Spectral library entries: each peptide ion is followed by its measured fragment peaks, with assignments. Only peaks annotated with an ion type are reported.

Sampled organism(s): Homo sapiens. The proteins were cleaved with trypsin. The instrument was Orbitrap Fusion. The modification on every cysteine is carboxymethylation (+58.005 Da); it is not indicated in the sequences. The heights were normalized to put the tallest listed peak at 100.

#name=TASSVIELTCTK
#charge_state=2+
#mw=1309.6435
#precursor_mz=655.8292
#Peak m/z,Relative intensity [%],Ion
129.102,20.0,y1-H2O
130.087,6.6,y1-NH3
145.097,66.8,a2
147.113,12.6,y1
159.077,5.6,internal AS
173.092,62.5,b2
185.164,7.7,internal VI-CO
187.109,8.1,internal SV
213.161,5.3,internal VI
215.140,4.1,internal LT
230.151,3.6,y2-H2O
242.113,4.9,b3-H2O
248.161,5.3,y2
256.129,13.2,internal SSV-H2O
260.125,13.6,b3
274.140,7.0,internal SSV
329.147,19.7,b4-H2O
347.160,4.5,b4
409.177,19.9,y3
428.217,16.8,b5-H2O
446.232,4.4,b5
492.211,4.0,y4-H2O
510.227,32.9,y4
623.313,30.3,y5
734.342,10.6,y6-H2O
752.354,46.3,y6
865.440,100.0,y7
964.512,26.9,y8
1051.538,24.8,y9
1120.570,7.9,y10-H2O
1138.575,53.9,y10
Posterior probability: 99%

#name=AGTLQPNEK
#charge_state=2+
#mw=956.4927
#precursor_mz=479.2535
#Peak m/z,Relative intensity [%],Ion
129.102,49.6,y1-H2O
130.087,9.1,y1-NH3
147.113,22.6,y1
212.104,23.1,b3-H2O
276.156,10.7,y2
325.188,14.8,b4-H2O
341.147,18.6,internal PNE
390.201,11.9,y3
487.254,100.0,y4
597.300,20.0,y5-H2O
598.291,29.0,y5-NH3
615.314,11.3,y5
728.397,12.9,y6
Posterior probability: 99%